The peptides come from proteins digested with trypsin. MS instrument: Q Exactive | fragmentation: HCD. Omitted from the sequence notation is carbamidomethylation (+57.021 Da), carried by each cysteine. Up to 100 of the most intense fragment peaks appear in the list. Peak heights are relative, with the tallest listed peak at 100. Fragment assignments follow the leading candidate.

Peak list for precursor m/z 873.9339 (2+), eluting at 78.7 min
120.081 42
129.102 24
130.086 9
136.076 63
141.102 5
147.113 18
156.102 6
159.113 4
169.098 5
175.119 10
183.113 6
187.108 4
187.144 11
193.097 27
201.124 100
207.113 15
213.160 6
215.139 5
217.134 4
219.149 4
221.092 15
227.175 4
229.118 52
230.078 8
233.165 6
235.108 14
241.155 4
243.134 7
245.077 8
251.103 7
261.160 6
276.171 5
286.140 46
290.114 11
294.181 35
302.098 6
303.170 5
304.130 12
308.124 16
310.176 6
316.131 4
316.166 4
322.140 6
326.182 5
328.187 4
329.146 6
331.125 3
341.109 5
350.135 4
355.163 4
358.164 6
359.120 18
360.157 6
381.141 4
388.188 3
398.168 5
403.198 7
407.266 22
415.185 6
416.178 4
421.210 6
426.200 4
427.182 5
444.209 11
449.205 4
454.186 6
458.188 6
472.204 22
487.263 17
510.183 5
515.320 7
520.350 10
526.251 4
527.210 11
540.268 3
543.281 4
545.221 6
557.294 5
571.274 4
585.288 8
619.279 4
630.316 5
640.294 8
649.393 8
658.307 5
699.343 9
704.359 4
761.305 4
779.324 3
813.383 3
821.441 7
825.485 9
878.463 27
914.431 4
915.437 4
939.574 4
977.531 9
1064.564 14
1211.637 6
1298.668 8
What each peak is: {"y1 +K": 147.113, "y2 +F": 294.181, "y3 +I": 407.266, "y4 +I": 520.350, "y5 +E": 649.393, "y7 +GD": 821.441, "y8 +G": 878.463, "y9 +V": 977.531, "y10 +S": 1064.564, "y11 +F": 1211.637, "y12 +S": 1298.668, "b2 +DI": 229.118, "b3 +G": 286.140, "b4 +Y": 449.205, "y1-H2O": 129.102, "y1-NH3": 130.086, "y2-H2O": 276.171, "a2": 201.124, "a4": 421.210, "internal SV-CO": 159.113, "internal SV-H2O": 169.098, "internal SV": 187.108, "internal GY-CO": 193.097, "internal SF-CO": 207.113, "internal EI-CO": 215.139, "internal GY": 221.092, "internal II": 227.175, "internal GGD": 230.078, "internal IF-CO": 233.165, "internal SF": 235.108, "internal EI": 243.134, "internal DE": 245.077, "internal YS": 251.103, "internal IF": 261.160, "internal GYS-H2O": 290.114, "internal GDE": 302.098, "internal SFS-H2O": 304.130, "internal GYS": 308.124, "internal SFS": 322.140, "internal VGGD": 329.146, "internal DEI": 358.164, "internal GGDE": 359.120, "internal GDEI": 415.185, "F immonium": 120.081, "Y immonium": 136.076}
Likeliest peptide: DIGYSFSVGGDEIIFK
Certainty: very high, 99%
Competing matches: -
Modifications: none | Formula: C81H119N17O26 | Calculated monoisotopic mass: 1745.8512 Da | Mass error: +1.2 ppm | Intensity explained: 70% | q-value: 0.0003 | Stretches of unproven order: D1-I2, G10-D11